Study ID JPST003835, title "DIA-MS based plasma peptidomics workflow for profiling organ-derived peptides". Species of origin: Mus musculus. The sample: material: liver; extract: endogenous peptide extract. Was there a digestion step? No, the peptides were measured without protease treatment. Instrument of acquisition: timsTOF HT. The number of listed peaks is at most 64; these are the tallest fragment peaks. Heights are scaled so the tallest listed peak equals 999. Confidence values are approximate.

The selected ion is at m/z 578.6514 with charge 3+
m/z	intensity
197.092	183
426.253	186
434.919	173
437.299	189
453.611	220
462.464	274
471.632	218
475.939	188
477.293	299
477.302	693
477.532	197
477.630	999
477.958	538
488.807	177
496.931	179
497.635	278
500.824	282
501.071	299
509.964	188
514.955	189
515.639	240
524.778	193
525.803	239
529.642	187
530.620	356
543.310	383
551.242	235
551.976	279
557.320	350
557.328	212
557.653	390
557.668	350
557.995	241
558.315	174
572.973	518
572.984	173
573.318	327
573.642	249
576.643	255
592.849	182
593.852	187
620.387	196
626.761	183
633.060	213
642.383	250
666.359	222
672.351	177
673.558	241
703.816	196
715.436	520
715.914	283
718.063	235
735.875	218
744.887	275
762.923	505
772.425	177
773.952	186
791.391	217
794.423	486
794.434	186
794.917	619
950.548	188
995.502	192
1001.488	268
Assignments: y5 (620.387), y12++ (715.436), y12+++ (477.293), y13+++ (515.639), b12++ (744.887), b13++ (794.423), b12-H2O++ (735.875), p-CH4SO+++ (557.320), p-NH3+++ (572.973), p-CH4SO+++ M+1 (557.653)
Match: (ac)-M(ox)DPRKVSELRAFVK [0.90]
Intensity explained: 20% | Cleavages seen: 5 of 13 | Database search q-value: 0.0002 | From protein: Hsc70-interacting protein (St13, Q99L47) | Residues: 1-14 | Order not fixed by the main ion series: P3-L9, R10-F12